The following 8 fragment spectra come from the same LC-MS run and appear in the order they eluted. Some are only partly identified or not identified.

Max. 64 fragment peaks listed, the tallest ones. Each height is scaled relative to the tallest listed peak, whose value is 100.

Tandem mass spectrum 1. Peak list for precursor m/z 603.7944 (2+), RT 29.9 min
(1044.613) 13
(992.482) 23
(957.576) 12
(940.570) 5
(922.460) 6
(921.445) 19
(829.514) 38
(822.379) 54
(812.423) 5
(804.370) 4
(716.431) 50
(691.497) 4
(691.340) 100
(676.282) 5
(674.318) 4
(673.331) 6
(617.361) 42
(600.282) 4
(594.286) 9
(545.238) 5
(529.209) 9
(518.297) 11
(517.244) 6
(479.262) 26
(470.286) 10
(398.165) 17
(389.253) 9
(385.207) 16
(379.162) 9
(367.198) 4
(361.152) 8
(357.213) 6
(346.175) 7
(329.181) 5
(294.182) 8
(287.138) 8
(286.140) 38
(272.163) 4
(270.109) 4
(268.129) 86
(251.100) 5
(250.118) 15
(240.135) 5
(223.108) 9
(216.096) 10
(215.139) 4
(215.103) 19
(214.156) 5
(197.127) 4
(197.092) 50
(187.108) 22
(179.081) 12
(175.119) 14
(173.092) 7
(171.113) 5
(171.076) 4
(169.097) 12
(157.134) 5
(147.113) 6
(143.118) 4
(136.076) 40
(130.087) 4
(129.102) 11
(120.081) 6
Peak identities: 691.340 y6; 268.129 b3-H2O; 822.379 y7; 197.092 b2-H2O; 286.140 b3; 479.262 y4; 992.482 y9; 187.108 a2; 921.445 y8; 215.103 b2; 398.165 int PDGQ; 385.207 b4; 129.102 y1-H2O; 594.286 y5; 294.182 y2; 173.092 int TA; 346.175 y6 2+; 120.081 imm F; 357.213 a4; 673.331 y6-H2O; 147.113 y1; 171.113 int AV; 545.238 int PDGQF; 367.198 b4-H2O; 674.318 y6-NH3; 143.118 int AV-CO; 270.109 int PDG; 804.370 y7-H2O; 130.087 y1-NH3
Candidates:
1. [Acetyl]-ATAVMPDGQFK (85%)
Chemical formula: C53H83N13O17S; Error: -0.7 ppm; From protein: Peroxiredoxin-1 (PRDX1, Q06830)

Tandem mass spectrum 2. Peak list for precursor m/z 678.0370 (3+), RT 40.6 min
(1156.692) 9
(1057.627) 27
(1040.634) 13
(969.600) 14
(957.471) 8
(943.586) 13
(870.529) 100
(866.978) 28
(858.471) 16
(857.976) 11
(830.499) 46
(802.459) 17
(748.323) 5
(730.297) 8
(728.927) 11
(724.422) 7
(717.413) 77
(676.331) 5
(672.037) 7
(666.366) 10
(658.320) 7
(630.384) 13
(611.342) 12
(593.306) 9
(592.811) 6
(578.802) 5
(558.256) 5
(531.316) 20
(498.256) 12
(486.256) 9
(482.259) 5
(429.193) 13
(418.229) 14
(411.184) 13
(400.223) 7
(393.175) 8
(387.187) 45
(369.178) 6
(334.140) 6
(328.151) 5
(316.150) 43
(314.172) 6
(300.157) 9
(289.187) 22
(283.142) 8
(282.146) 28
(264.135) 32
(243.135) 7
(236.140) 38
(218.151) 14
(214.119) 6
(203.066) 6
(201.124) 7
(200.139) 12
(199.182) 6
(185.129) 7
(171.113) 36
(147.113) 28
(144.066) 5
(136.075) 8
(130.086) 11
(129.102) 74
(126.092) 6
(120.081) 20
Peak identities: 717.413 y7; 129.102 y1-H2O; 830.499 y8; 147.113 y1; 282.146 b2-H2O; 866.978 y16 2+; 1057.627 y10; 289.187 y3; 531.316 y5; 120.081 imm F; 802.459 y15 2+; 858.471 y16-NH3 2+; 418.229 y4; 218.151 y2; 630.384 y6; 411.184 b3-H2O; 429.193 b3; 943.586 y9; 200.139 y2-H2O; 130.086 y1-NH3; 728.927 y14 2+; 857.976 y16-H2O 2+; 300.157 b2; 1156.692 y11; 730.297 b6-H2O; 957.471 b8-H2O; 400.223 y4-H2O; 672.037 precursor-H2O 3+; 243.135 int LE; 201.124 y2-NH3; 314.172 int LEA; 334.140 int EFG; 214.119 int VN; 558.256 b4-H2O; 144.066 a1; 748.323 b6
Candidates:
1. [Acetyl]-EKEFGDKVNLLSVLEAAK (80%)
2. EK[Acetyl]EFGDKVNLLSVLEAAK (5%)
Positional isomers that this scan does not fully resolve.
From protein: Peroxiredoxin-like 2A (PRXL2A, Q9BRX8)

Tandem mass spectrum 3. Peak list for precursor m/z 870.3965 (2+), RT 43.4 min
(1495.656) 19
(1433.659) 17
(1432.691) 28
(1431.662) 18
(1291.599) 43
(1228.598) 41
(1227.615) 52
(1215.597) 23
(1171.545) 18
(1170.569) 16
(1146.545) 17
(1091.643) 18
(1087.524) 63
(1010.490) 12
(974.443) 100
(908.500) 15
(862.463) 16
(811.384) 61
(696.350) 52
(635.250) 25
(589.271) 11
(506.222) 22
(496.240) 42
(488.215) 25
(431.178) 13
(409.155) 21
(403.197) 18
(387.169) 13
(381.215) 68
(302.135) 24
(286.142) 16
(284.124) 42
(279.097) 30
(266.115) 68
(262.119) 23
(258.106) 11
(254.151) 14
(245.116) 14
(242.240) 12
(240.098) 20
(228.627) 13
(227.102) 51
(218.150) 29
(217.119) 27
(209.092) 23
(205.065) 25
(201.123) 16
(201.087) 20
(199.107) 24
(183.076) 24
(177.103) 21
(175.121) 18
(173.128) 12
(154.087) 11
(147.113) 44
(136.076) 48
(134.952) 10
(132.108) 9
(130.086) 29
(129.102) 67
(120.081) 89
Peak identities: 974.443 y8; 120.081 imm F; 381.215 y3; 129.102 y1-H2O; 1087.524 y9; 811.384 y7; 696.350 y6; 227.102 b2-H2O; 136.076 imm Y; 147.113 y1; 1291.599 y11; 496.240 y4; 284.124 b3-H2O; 279.097 int YD; 218.150 y2; 130.086 y1-NH3; 217.119 a2; 205.065 int GM[Oxidation]; 635.250 b6-H2O; 488.215 b5-H2O; 302.135 b3; 262.119 int GFG; 506.222 b5; 409.155 int GFGM[Oxidation]; 1495.656 y13; 201.123 y2-NH3; 1170.569 y10-CH4SO; 245.116 b2; 431.178 int DSLD
Candidates:
1. [Acetyl]-TTGFGM[Oxidation]IYDSLDYAK (85%)
Chemical formula: C78H114N16O27S; Error: +1.4 ppm; From protein: Small ribosomal subunit protein eS24 (RPS24, P62847)

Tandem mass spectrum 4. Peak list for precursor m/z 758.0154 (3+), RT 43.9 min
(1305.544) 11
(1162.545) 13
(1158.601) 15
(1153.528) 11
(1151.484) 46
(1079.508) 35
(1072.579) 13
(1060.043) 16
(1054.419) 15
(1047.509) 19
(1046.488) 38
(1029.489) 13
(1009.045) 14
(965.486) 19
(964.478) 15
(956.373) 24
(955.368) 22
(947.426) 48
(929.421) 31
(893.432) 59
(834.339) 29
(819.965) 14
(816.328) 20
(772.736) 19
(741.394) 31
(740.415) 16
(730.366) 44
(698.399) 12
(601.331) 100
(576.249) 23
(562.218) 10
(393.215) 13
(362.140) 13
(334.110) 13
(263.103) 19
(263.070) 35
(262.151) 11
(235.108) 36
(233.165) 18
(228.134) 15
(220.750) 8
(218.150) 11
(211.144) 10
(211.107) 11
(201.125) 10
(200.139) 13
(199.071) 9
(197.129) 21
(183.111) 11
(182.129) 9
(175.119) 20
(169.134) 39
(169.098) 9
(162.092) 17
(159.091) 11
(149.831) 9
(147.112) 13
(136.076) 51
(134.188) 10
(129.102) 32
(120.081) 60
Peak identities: 601.331 y5; 120.081 imm F; 893.432 y7; 136.076 imm Y; 947.426 b8; 730.366 y6; 1046.488 b9; 235.108 int AY; 1079.508 y9; 263.070 int M[Oxidation]D; 929.421 b8-H2O; 834.339 b7; 816.328 b7-H2O; 175.119 y1; 263.103 int FD; 162.092 a1; 964.478 y8; 362.140 int VM[Oxidation]D; 262.151 y2; 183.111 int IS-H2O; 201.125 int IS
Candidates:
1. [Acetyl]-FFDHSGTLVM[Oxidation]DAYEPEISR (50%)

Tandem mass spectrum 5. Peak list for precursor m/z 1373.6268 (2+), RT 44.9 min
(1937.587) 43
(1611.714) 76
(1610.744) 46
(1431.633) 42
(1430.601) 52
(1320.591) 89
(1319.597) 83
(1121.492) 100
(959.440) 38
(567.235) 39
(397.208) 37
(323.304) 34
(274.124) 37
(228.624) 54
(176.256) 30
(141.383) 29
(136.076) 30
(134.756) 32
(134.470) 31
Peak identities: 1121.492 y10; 1320.591 y12 isotope; 1319.597 y12; 1430.601 y13-NH3; 1610.744 y14; 567.235 y5; 274.124 b2; 136.076 imm Y
Candidates:
1. C[Carbamidomethyl]LEAGINFMVYQPTPWEAASDSMK at M+1 (60%)

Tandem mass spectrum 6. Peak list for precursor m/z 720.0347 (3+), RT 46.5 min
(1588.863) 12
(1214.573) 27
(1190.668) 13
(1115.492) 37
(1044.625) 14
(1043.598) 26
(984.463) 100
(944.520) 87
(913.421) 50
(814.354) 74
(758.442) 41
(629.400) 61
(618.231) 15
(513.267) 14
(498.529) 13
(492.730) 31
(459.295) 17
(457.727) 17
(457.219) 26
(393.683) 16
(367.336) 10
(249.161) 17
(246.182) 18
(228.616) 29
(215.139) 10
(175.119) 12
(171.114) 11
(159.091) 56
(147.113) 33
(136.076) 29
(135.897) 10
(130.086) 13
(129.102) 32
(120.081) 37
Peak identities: 984.463 b9; 944.520 y8; 814.354 b7; 629.400 y6; 159.091 imm W; 913.421 b8; 758.442 y7; 1115.492 b10; 147.113 y1; 129.102 y1-H2O; 492.730 b9 2+; 136.076 imm Y; 1214.573 b11; 457.219 b8 2+; 1043.598 y9; 246.182 y2; 459.295 y4; 618.231 b5; 130.086 y1-NH3; 171.114 int VA
Candidates:
1. [Acetyl]-YMHSGPVVAMVWEGLNVVK (55%)

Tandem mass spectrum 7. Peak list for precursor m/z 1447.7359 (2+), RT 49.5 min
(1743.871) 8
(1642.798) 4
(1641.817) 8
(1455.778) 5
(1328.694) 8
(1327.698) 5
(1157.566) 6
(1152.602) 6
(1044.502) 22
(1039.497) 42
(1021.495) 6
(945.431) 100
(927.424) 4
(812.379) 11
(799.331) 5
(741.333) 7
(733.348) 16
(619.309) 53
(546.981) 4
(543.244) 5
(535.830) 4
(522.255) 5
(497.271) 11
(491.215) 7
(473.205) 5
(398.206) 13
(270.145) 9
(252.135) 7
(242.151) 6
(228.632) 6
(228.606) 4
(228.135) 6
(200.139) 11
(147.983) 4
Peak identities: 945.431 y8; 619.309 y5; 1039.497 b9; 1044.502 y9; 733.348 y6; 398.206 b3; 497.271 b4; 200.139 int QV-CO; 812.379 b7; 270.145 b2; 1641.817 y14; 1328.694 y12 isotope; 252.135 b2-H2O; 741.333 b6; 1021.495 b9-H2O; 1157.566 y10; 242.151 a2; 228.135 int QV; 1152.602 b10; 473.205 int PPYD; 522.255 y4; 1327.698 y12; 927.424 y8-H2O
Candidates:
1. [Acetyl]-NIQVDEANLLTWQGLIVPDNPPYDK (85%)
Chemical formula: C131H200N32O42; Error: +2.6 ppm; From protein: Ubiquitin-conjugating enzyme E2 L3 (UBE2L3, P68036)

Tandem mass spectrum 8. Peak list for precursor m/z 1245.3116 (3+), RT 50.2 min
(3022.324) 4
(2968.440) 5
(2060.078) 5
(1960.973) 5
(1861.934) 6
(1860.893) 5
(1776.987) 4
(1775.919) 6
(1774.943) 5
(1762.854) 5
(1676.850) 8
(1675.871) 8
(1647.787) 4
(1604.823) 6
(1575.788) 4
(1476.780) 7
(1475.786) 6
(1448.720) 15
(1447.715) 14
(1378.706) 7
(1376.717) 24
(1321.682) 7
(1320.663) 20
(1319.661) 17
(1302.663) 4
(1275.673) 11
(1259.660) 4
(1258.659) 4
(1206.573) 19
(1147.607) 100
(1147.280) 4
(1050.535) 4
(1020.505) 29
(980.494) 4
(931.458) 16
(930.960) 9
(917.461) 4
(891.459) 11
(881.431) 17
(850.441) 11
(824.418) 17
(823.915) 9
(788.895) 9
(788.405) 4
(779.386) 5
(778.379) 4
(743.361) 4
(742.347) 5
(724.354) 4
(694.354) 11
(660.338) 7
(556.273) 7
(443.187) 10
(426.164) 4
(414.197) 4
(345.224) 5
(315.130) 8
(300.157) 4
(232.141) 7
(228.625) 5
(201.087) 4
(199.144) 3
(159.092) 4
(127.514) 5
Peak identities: none
Candidates: not identified

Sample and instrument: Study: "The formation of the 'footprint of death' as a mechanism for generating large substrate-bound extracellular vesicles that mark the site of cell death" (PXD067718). Organism(s): Homo sapiens. Sample conditions: strain: A431; treatment: BH3-mimetic cocktail (ABT-737 plus S63845); dose: 2.5 µM ABT-737, 0.5 µM S63845. Digestion: trypsin. These are HCD spectra acquired on Orbitrap Eclipse.